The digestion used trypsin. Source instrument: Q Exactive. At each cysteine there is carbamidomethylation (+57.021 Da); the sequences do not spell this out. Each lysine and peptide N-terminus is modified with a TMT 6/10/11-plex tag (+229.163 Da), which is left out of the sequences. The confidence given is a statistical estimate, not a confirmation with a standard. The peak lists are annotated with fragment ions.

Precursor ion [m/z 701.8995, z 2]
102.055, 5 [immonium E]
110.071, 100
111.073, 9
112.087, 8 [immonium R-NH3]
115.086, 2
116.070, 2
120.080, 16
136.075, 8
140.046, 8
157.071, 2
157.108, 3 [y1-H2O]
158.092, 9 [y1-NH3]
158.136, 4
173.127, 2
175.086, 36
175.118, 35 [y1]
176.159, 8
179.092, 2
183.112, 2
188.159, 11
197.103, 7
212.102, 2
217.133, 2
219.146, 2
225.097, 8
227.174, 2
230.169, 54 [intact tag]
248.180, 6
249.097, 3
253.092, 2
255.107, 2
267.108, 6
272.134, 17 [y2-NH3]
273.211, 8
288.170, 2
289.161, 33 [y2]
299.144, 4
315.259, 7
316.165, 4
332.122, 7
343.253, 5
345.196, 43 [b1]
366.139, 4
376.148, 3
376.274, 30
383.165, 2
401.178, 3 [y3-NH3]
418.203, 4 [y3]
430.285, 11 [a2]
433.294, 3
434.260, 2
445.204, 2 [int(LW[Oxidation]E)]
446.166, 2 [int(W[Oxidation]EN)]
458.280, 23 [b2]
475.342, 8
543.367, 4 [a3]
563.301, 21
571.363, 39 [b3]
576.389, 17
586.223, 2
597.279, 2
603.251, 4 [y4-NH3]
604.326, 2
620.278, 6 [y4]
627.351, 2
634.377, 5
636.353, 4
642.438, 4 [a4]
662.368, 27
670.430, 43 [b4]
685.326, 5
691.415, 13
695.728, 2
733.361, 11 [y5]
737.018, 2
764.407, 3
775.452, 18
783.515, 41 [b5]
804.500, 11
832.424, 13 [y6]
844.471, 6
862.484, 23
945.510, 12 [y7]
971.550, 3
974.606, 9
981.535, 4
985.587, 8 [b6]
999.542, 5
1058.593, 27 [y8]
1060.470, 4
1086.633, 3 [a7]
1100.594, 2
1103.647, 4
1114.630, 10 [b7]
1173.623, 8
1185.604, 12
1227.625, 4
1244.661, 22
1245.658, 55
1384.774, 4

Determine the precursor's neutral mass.
1401.784 Da, calculated as (m/z − 1.00728) × 2.

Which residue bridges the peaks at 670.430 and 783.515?
Measured gap 113.085 versus residue mass 113.084: a match to leucine or isoleucine (L/I).

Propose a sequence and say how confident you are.
DLLVLW[Oxidation]ENR
Posterior probability: 90%

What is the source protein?
Spectrin beta chain (NEMVEDRAFT_v1g165235, A7S1C0), residues 1133 to 1141.

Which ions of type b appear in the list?
b1, b2, b3, b4, b5, b6 and b7.